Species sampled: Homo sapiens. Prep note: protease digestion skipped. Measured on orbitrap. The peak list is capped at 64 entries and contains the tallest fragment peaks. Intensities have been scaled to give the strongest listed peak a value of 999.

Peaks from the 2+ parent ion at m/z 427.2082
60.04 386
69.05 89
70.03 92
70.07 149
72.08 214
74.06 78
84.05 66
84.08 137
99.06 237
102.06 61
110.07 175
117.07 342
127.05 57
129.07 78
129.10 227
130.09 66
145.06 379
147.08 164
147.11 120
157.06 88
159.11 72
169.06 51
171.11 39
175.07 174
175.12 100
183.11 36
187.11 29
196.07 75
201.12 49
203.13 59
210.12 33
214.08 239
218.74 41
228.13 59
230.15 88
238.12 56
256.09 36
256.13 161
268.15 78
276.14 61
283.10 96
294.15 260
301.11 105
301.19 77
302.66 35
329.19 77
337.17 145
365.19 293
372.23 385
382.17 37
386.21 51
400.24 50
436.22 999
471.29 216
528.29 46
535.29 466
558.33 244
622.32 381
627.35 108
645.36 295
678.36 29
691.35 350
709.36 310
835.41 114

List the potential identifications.
GSSSVAAM(ox)K
ID confidence: 0.99

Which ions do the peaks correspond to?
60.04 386 imm. S
69.05 89 ?
70.03 92 ?
70.07 149 ?
72.08 214 imm. V
74.06 78 ?
84.05 66 ?
84.08 137 imm. K-17
99.06 237 ?
102.06 61 ?
110.07 175 ?
117.07 342 a2
127.05 57 b2-18
129.07 78 ?
129.10 227 y1-18
130.09 66 y1-17
145.06 379 b2
147.08 164 internal-SS-28
147.11 120 y1
157.06 88 internal-SS-18
159.11 72 internal-SV-28
169.06 51 ?
171.11 39 internal-VA
175.07 174 internal-SS
175.12 100 ?
183.11 36 ?
187.11 29 internal-SV
196.07 75 ?
201.12 49 ?
203.13 59 ?
210.12 33 ?
214.08 239 b3-18
218.74 41 ?
228.13 59 ?
230.15 88 y2-64
238.12 56 ?
256.09 36 ?
256.13 161 ?
268.15 78 y5(2+)
276.14 61 y2-18
283.10 96 ?
294.15 260 y2
301.11 105 b4-18
301.19 77 y3-64
302.66 35 y6-18(2+)
329.19 77 ?
337.17 145 ?
365.19 293 y3
372.23 385 y4-64
382.17 37 ?
386.21 51 ?
400.24 50 ?
436.22 999 y4
471.29 216 y5-64
528.29 46 ?
535.29 466 y5
558.33 244 y6-64
622.32 381 y6
627.35 108 ?
645.36 295 y7-64
678.36 29 ?
691.35 350 y7-18
709.36 310 y7
835.41 114 ?

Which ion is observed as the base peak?
mz=436.22; ion=y4; description=the last 4 residues (AAMK), charge 1+